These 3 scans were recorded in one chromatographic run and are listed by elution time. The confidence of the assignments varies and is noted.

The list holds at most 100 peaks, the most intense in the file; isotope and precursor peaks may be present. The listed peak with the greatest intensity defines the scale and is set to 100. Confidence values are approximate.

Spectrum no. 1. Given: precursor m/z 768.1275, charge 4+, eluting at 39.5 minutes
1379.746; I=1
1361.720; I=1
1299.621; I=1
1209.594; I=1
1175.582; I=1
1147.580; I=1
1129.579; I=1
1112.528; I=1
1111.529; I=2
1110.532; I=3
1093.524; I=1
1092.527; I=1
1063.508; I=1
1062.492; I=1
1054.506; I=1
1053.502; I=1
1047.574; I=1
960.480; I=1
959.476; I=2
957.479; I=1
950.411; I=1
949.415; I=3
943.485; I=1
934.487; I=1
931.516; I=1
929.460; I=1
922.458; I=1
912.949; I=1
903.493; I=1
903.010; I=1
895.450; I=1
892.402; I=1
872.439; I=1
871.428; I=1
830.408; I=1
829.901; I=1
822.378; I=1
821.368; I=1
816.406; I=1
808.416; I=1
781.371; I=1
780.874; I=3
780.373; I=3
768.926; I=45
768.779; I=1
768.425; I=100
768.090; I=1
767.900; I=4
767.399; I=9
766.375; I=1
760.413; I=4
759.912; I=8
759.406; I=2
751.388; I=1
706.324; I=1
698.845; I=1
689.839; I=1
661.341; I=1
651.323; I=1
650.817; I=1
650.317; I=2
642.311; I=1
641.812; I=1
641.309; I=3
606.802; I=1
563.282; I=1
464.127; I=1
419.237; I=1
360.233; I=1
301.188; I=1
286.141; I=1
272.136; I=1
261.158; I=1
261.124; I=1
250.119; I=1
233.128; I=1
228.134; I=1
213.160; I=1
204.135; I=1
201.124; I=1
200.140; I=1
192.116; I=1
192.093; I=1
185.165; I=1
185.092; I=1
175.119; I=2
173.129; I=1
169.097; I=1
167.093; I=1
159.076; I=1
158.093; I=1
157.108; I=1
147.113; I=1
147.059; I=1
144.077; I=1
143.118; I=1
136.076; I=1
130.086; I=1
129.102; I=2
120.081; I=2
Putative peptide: H(+57.02)QFRPSFPASSPYVTTVGGTSFQNPFR, uncertain, 40% or (+57.02)-HQFRPSFPASSPYVTTVGGTSFQNPFR, outside chance, 25% or something unlisted, outside chance, 35%
The doubt is over which residue is modified.
Fragment ions (best match): 120.081 immonium F, 136.076 immonium Y, 157.108 y1-H2O+, 158.093 y1-NH3+, 167.093 a1+, 175.119 y1+, 419.237 y3+, 563.282 b9++, 606.802 b10++, 641.309 b11-H2O++, 641.812 b11-H2O++ iso1, 642.311 b11-H2O++ iso2, 650.317 b11++, 650.817 b11++ iso1, 651.323 b11++ iso2, 661.341 y5+, 689.839 b12-H2O++, 698.845 b12++, 780.373 b13++, 780.874 b13++ iso1, 781.371 b13++ iso2, 808.416 y6+, 829.901 b14++, 830.408 b14++ iso1, 871.428 b15-H2O++, 895.450 y7+, 922.458 b16-NH3++, 929.460 y17++, 957.479 b7+, 1053.502 y9+, 1054.506 y9+ iso1, 1092.527 y10-H2O+, 1093.524 y10-H2O+ iso1, 1110.532 y10+, 1111.529 y10+ iso1, 1112.528 y10+ iso2, 1209.594 y11+, 1299.621 b11+

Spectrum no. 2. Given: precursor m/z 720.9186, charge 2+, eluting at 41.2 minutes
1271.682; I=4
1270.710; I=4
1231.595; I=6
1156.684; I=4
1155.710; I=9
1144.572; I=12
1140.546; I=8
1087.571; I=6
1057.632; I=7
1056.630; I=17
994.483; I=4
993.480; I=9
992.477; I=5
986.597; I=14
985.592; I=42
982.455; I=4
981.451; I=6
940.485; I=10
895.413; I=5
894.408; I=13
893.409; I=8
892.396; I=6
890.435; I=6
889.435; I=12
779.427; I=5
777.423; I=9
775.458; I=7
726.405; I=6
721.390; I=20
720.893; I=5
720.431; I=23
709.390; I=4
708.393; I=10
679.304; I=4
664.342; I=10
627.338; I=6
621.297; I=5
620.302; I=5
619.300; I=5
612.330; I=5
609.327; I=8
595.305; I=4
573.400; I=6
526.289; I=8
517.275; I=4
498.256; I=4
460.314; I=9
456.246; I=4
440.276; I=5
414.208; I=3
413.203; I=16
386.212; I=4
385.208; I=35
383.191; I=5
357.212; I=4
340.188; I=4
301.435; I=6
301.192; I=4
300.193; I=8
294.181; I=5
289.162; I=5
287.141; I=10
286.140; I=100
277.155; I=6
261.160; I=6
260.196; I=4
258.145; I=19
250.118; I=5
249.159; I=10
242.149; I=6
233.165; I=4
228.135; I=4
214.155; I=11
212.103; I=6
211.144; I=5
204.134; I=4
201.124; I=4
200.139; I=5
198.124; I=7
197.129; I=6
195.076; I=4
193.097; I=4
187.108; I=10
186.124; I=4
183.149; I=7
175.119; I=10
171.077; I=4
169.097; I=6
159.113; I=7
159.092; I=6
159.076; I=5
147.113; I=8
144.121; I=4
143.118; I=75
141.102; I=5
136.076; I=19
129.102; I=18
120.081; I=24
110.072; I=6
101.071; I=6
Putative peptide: (+57.02)-LDVAPISDITVIK, uncertain, 60% or LD(+57.02)VAPISDITVIK, outside chance, 10% or something unlisted, outside chance, 30%
The doubt is over which residue is modified.
Fragment ions (best match): 129.102 y1-H2O+, 141.102 internal AP-CO, 143.118 a1+, 144.121 a1+ iso1, 147.113 y1+, 169.097 internal AP, 183.149 internal PI-CO, 201.124 internal IS, 211.144 internal PI, 258.145 a2+, 260.196 y2+, 286.140 b2+, 287.141 b2+ iso1, 357.212 a3+, 383.191 internal DVAP, 385.208 b3+, 386.212 b3+ iso1, 413.203 internal PISD, 414.208 internal PISD iso1, 456.246 b4+, 460.314 y4+, 526.289 internal PISDI, 573.400 y5+, 627.338 internal PISDIT, 775.458 y7+, 985.592 y9+, 986.597 y9+ iso1, 1056.630 y10+, 1057.632 y10+ iso1, 1155.710 y11+

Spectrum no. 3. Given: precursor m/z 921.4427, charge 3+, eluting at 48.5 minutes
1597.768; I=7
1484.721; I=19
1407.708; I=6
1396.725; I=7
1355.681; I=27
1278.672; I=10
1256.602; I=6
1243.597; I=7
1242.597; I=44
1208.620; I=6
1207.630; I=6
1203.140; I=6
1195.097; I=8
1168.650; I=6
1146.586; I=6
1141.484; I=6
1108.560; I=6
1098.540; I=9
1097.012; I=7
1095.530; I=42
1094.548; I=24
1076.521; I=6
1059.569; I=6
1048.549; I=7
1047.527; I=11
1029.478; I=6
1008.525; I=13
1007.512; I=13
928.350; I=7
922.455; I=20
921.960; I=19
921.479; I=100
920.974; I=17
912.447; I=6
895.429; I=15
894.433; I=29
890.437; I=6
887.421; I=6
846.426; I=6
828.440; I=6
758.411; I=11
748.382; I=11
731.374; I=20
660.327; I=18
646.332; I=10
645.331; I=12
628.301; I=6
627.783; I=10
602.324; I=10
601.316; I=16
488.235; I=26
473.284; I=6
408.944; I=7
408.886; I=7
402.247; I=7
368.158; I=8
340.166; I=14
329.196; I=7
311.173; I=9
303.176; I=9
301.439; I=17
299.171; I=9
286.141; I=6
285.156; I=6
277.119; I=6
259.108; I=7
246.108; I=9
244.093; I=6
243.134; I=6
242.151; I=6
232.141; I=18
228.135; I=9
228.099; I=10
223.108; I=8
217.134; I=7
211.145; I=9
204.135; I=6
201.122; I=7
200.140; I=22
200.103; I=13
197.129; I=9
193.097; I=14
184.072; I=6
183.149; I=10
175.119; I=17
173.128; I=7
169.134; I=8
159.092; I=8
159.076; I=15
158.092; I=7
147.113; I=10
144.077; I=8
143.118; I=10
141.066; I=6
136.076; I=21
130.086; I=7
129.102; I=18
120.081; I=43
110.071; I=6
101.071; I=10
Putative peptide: (+57.02)-YFTQGNC(+57.02)VNLTEALSLYEEQLGR, favoured, 65% or something unlisted, outside chance, 35%
Fragment ions: 101.071 immonium Q, 120.081 immonium F, 136.076 immonium Y, 158.092 y1-NH3+, 175.119 y1+, 193.097 a1+, 232.141 y2+, 299.171 internal QLG, 340.166 a2+, 368.158 b2+, 473.284 y4+, 731.374 y6+, 894.433 y7+, 895.429 y7+ iso1, 928.350 b7+, 1007.512 y8+, 1008.525 y8+ iso1, 1076.521 y9-H2O+, 1094.548 y9+, 1141.484 b9+, 1207.630 y10+, 1278.672 y11+, 1407.708 y12+

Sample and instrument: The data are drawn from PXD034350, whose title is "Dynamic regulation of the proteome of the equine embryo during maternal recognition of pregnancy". Sample from Equus caballus. The study examines how the proteome and transcriptome of the equine embryo change during maternal recognition of pregnancy. Embryos were collected by uterine flushing from mares on days 10 to 13 after ovulation, and proteins were compared mainly between small (≤5 mm) and large (≥7 mm) embryos. Protease: trypsin. Spectra were acquired by HCD fragmentation; the instrument was Q Exactive HF.